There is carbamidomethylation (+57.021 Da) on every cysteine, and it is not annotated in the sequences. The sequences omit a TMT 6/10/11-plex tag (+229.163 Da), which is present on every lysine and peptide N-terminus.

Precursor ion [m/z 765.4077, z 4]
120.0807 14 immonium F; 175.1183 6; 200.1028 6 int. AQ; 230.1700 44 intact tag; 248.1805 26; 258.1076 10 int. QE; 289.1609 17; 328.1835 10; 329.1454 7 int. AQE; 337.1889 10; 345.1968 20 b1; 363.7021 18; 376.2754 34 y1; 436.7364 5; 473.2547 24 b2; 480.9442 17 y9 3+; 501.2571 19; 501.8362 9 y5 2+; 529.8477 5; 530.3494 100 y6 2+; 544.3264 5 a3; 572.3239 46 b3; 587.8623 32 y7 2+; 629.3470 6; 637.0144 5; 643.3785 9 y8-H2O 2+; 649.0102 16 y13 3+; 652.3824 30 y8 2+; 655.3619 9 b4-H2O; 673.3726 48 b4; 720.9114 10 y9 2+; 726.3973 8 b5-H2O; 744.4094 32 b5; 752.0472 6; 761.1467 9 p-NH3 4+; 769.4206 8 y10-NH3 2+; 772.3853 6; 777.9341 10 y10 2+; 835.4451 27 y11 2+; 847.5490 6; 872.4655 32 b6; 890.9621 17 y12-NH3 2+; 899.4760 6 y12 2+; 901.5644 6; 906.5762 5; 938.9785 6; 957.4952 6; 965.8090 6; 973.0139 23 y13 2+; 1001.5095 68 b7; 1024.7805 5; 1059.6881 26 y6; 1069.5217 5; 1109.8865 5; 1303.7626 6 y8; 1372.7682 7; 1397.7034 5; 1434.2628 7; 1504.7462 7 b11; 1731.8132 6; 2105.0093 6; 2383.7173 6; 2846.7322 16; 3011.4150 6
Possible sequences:
#1 DQVTAQEIFQDNHEDGPTAKK, 0.99
Mods: only the fixed ones
Formula: C124[13C]12H215N32[15N]3O44
Calculated mass: 3057.5976 Da
Precursor error: +1.3 ppm
Protein match: X-ray repair cross-complementing protein 5 (XRCC5, P13010)
Position in protein: 546-566
Precursor neutral mass: 3057.602 Da

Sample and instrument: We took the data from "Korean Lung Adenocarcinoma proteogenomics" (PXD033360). Origin (species): Homo sapiens. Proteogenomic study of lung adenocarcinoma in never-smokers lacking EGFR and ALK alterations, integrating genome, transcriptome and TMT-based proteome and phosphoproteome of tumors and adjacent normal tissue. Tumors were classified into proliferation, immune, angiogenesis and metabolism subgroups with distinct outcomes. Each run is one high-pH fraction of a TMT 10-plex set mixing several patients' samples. The sample: material: lung tissue; clinical group: never-smoker lung adenocarcinoma without EGFR or ALK alteration; extract: tryptic peptides, high-pH reversed-phase fraction, global proteome; fraction: 2. Protease for the digest: trypsin. Spectra from Q Exactive, fragmentation method HCD.